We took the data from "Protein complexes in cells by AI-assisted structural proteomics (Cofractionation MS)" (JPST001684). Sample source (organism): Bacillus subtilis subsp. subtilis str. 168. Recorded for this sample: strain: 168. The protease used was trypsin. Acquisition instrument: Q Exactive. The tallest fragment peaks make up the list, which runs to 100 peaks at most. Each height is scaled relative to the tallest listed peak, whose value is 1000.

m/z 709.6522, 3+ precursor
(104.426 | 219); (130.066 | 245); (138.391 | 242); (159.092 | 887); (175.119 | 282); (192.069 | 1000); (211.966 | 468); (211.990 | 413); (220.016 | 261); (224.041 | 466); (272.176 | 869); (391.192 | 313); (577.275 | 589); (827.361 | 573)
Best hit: WLGKQDNEEAESYWSER
Conf.: 0.90
Modified residues: none
Chemical formula: C93H131N25O33
Calculated mass: 2125.9341 Da
Explained intensity: 51%
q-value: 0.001
From protein: Surfactin synthase subunit 2 (srfAB, Q04747)
Position in protein: 186-202
Protein's organism: Bacillus subtilis
Measured neutral mass: 2125.935 Da
Residues the ladder does not order: W1-E11, S12-Y13, S15-E16
Peak labels: 159.09 W immonium, 272.18 a2, 577.28 y4, 827.36 y6, 391.19 y3, 175.12 y1